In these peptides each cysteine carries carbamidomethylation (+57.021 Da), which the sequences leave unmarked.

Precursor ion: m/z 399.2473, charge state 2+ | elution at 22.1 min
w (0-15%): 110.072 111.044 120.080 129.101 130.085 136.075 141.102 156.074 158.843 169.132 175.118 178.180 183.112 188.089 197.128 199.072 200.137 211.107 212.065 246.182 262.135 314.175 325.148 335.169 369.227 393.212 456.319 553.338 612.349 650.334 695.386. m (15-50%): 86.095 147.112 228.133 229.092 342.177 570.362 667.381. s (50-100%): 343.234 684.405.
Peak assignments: 684.405 [y6+]; 343.234 [y3+]; 86.095 [imm(L/I)]; 667.381 [y6-NH3+]; 570.362 [y5+]; 229.092 [int. NN]; 147.112 [y1+]; 342.177 [b3+]; 228.133 [b2+]; 456.319 [y4+]; 197.128 [int. PV]; 169.132 [int. PV-CO]; 200.137 [a2+]; 211.107 [b2-NH3+]; 130.085 [y1-NH3+]; 553.338 [y5-NH3+]; 129.101 [y1-H2O+]; 246.182 [y2+]; 325.148 [b3-NH3+]
Assignment: INNLPVK
ID confidence: 99%
Modified residues: none
Elemental formula: C36H64N10O10
Theoretical neutral mass: 796.4807 Da
Precursor error: -0.8 ppm
Intensity explained: 86%
Backbone bonds with an ion: 6 of 6
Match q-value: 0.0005
Measured neutral mass: 796.480 Da

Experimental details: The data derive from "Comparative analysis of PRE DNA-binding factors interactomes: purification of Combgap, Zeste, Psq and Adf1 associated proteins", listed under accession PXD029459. This sample is of Drosophila melanogaster origin. The sample: strain: S2 cells; material: nuclear extract; extract: immunoprecipitation eluate. Proteolytic enzyme: trypsin. Spectra from Orbitrap Fusion Lumos.